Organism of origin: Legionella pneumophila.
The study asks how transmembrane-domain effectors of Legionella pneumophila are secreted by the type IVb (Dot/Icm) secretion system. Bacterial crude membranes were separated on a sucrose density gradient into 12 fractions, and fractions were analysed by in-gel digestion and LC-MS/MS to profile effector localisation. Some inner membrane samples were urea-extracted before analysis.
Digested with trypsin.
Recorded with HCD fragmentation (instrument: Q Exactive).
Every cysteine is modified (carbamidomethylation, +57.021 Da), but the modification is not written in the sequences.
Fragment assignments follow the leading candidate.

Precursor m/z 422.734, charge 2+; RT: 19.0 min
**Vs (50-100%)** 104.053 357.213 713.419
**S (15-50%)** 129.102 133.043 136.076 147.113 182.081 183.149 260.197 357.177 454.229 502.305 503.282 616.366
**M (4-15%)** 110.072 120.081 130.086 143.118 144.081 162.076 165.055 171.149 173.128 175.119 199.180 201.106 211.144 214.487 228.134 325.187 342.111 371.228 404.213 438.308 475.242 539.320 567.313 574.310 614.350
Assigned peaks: 104.053 = immonium M; 129.102 = y1-H2O; 130.086 = y1-NH3; 147.113 = y1; 183.149 = int(PL-CO); 201.106 = a2; 211.144 = int(PL); 228.134 = int(LN); 260.197 = y2; 325.187 = int(PLN); 357.177 = int(LNE); 357.213 = y6^2; 371.228 = y3-H2O; 454.229 = int(PLNE); 503.282 = y4; 567.313 = int(PLNEI); 616.366 = y5; 713.419 = y6
Peptide call: MPLNEIK
Confidence in the match: 0.99
PTMs: none; Elemental formula: C37H65N9O11S; Monoisotopic mass: 843.4524 Da; Share of listed intensity explained: 67%; Backbone bonds with an ion: 5 of 6; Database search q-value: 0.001; Neutral mass: 843.453 Da